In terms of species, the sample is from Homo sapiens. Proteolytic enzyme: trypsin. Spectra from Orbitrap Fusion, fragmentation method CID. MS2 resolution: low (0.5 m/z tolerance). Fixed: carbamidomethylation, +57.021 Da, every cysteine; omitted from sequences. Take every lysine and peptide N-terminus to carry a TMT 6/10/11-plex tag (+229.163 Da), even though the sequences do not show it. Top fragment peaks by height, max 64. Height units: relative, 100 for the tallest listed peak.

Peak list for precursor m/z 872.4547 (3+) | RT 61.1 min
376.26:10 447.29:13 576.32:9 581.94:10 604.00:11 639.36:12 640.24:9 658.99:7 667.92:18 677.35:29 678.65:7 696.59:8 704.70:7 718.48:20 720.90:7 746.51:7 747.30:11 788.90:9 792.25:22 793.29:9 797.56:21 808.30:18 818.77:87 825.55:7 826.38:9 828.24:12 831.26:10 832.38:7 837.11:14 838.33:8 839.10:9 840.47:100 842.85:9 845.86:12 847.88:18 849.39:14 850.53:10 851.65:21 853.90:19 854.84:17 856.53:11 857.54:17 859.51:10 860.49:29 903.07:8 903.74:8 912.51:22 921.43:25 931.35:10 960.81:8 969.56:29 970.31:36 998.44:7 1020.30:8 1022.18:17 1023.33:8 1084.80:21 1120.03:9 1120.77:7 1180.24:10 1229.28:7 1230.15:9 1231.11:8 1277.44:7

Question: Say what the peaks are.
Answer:
376.26  y1 +K
447.29  y2 +A
576.32  y3 +E
677.35  y4 +T
921.43  y6 +ED
842.85  y15++
604.00  b9++
639.36  b10++ +A
667.92  b11++ +G
718.48  b12++ +T
797.56  b14++ +GT
847.88  b15++ +T
912.51  b16++ +E
970.31  b17++ +D
658.99  b11-H2O++
839.10  b15-H2O++
792.25  y14++ or y5

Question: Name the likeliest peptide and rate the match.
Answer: ERFGIVTSSAGTGTTEDTEAK
Match probability: 99%

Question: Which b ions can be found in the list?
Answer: b9, b10, b11, b12, b14, b15, b16 and b17.